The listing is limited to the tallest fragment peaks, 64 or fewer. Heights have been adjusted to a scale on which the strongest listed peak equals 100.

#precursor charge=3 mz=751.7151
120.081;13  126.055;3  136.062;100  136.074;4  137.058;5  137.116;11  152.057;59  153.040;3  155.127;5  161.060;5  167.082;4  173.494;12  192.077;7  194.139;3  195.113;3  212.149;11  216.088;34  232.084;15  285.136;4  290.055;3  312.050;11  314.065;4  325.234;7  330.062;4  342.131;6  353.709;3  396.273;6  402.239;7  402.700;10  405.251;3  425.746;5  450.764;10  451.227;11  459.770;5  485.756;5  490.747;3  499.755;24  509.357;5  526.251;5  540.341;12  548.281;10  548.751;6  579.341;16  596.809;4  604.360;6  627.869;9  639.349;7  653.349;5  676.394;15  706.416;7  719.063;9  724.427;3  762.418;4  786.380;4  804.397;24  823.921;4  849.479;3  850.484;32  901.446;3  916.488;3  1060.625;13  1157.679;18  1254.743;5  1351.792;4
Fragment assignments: 137.116 [y1-H2O], 155.127 [y1], 194.139 [b2], 195.113 [PP internal], 212.149 [y2], 325.234 [y3], 342.131 [PED internal], 396.273 [y4], 402.700 [b7-H3PO4^2], 405.251 [PPPI internal], 425.746 [y8^2], 451.227 [b8-H3PO4^2], 499.755 [b9-H3PO4^2], 509.357 [y5], 526.251 [PEDIA internal], 540.341 [b5-H3PO4], 548.281 [b10-H3PO4^2], 548.751 [b9^2], 579.341 [y11^2], 596.809 [b11-H3PO4^2], 627.869 [y12^2], 639.349 [PEDIAL internal], 653.349 [b12-H3PO4^2], 676.394 [y13^2], 719.063 [precursor-H3PO4^3], 804.397 [b7-H3PO4], 823.921 [b15-H3PO4^2], 850.484 [y8], 901.446 [b8-H3PO4], 1060.625 [y10], 1157.679 [y11], 1254.743 [y12], 1351.792 [y13]
Peptide matches:
- K[+8.0142]GPR[+10.0083]T[+79.9663]PS[+79.9663]PPPPIPEDIALGK[+8.0142] (prob. 99%)
Mods: a heavy SILAC label on K1, a heavy SILAC label on R4, phosphorylation on T5, phosphorylation on S7 and a heavy SILAC label on K20; Theoretical neutral mass: 2252.1218 Da; Explained intensity: 47%; Protein match: Zinc finger CCCH domain-containing protein 13 (ZC3H13, Q5T200); Neutral mass: 2252.123 Da

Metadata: Sampled organism(s): Homo sapiens. Which instrument? Orbitrap Fusion.